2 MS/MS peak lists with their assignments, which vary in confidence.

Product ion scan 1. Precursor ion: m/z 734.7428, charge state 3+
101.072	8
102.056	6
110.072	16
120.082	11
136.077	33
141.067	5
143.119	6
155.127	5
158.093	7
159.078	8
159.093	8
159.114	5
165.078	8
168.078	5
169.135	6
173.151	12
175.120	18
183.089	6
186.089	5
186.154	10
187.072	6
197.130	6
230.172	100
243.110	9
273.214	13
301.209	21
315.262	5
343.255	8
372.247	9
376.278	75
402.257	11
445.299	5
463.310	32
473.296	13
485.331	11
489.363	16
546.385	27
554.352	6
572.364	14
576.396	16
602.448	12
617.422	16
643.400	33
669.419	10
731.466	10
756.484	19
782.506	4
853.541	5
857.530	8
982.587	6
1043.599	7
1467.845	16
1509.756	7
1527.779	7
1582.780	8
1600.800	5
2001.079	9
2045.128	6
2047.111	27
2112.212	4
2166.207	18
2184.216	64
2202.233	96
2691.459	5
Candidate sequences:
- (+229.16)-AAISALTGENADQNAGIK(+229.16), probability 99%
PTMs: a TMT 6/10/11-plex tag on the N-terminus and a TMT 6/10/11-plex tag on K18 | Source protein: Chaperonin GroEL (groEL, Q0KDR7) | Stretches of unproven order: G8-E9, N10-Q13
Annotation: 376.278 = y1, 489.363 = y2, 546.385 = y3, 617.422 = y4, 731.466 = y5, 301.209 = b1, 372.247 = b2, 485.331 = b3, 572.364 = b4, 643.400 = b5, 756.484 = b6, 857.530 = b7, 1043.599 = b9, 554.352 = b4-H2O, 273.214 = a1, 2202.233 = p, 243.110 = internal NAG, 101.072 = imm(Q), 102.056 = imm(E), 230.172 = cleaved tag

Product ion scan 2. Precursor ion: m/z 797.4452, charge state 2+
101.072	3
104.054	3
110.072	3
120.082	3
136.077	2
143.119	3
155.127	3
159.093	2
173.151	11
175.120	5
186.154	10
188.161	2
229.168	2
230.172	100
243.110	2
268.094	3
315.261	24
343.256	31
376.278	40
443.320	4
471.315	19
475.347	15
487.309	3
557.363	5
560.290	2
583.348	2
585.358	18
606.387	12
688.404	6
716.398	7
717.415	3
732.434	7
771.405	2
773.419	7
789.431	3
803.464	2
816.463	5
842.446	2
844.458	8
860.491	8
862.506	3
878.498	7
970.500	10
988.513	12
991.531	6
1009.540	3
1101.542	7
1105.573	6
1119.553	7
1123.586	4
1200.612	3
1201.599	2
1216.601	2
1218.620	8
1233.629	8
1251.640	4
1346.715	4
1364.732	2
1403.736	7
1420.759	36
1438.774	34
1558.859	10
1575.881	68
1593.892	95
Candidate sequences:
- (+229.16)-LQNMGAQM(+15.99)VK(+229.16), probability 65%
- (+229.16)-LQNM(+15.99)GAQMVK(+229.16), probability 30%
The site of the modification is ambiguous.
Source protein: Chaperonin GroEL (groEL, Q0KDR7)
Annotation (first sequence): 376.278 = y1, 475.347 = y2, 878.498 = y6, 1009.540 = y7, 1123.586 = y8, 1251.640 = y9, 343.256 = b1, 471.315 = b2, 585.358 = b3, 716.398 = b4, 773.419 = b5, 844.458 = b6, 1119.553 = b8, 1218.620 = b9, 732.434 = y4-H2O, 1101.542 = b8-H2O, 1200.612 = b9-H2O, 1201.599 = b9-NH3, 315.261 = a1, 443.320 = a2, 557.363 = a3, 688.404 = a4, 816.463 = a6, 1593.892 = p, 101.072 = imm(Q), 104.054 = imm(M), 230.172 = cleaved tag

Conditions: The material is from Cupriavidus necator H16. Cells lysed in urea or heated over a 30–100 °C gradient then lysed; tryptic digestion, TMT-10plex labelling for thermal profiling; nano-LC C18, 300 min gradient; Q Exactive positive mode, top-12 DDA HCD; MaxQuant search. Digested with trypsin. The peptides were measured on Q Exactive. The peak lists were processed by MaxQuant, which moves fragments of known charge to their 1+ m/z.